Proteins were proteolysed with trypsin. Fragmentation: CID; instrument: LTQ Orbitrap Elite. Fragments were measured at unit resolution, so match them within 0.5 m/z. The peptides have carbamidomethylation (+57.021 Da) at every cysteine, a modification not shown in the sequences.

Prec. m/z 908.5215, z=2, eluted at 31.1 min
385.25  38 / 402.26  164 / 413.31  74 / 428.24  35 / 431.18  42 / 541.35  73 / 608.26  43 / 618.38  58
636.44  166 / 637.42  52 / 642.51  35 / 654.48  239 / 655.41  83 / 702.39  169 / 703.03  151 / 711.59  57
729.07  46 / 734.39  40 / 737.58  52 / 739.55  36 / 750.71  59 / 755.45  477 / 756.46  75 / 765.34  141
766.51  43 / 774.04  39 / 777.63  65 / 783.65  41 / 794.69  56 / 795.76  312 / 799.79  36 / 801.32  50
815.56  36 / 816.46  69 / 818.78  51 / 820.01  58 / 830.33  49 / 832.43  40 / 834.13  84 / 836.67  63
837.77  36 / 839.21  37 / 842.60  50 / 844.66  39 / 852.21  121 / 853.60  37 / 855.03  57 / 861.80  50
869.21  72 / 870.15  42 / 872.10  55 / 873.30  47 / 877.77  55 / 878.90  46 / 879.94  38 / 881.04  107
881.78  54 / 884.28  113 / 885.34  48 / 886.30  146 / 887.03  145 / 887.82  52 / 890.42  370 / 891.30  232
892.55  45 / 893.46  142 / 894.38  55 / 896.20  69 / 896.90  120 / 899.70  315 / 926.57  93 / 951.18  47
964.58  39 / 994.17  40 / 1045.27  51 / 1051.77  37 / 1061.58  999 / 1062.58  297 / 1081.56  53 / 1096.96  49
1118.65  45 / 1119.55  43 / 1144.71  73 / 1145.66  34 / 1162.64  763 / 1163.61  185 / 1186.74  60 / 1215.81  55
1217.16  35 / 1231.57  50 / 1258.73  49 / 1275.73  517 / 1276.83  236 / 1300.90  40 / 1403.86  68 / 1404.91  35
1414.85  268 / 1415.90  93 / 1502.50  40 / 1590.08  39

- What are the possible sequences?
  LLGEKITPAKFTDLNR
How sure: firm, 99%

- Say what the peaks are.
  m/z 402.26: y(3)
m/z 413.31: b(4)
m/z 541.35: b(5)
m/z 618.38: y(5)
m/z 636.44: b(6)-H2O
m/z 654.48: b(6)
m/z 655.41: b(6) isotope
m/z 702.39: y(12)²⁺
m/z 755.45: b(7)
m/z 756.46: b(7) isotope
m/z 765.34: y(6)
m/z 766.51: y(6) isotope
m/z 795.76: y(14)²⁺
m/z 852.21: y(15)²⁺
m/z 893.46: y(7)
m/z 894.38: y(7) isotope
m/z 899.70: precursor-H2O²⁺
m/z 964.58: y(8)
m/z 1051.77: b(10)
m/z 1061.58: y(9)
m/z 1062.58: y(9) isotope
m/z 1144.71: y(10)-H2O
m/z 1162.64: y(10)
m/z 1163.61: y(10) isotope
m/z 1258.73: y(11)-NH3
m/z 1275.73: y(11)
m/z 1276.83: y(11) isotope
m/z 1403.86: y(12)
m/z 1404.91: y(12) isotope
m/z 1414.85: b(13)
m/z 1415.90: b(13) isotope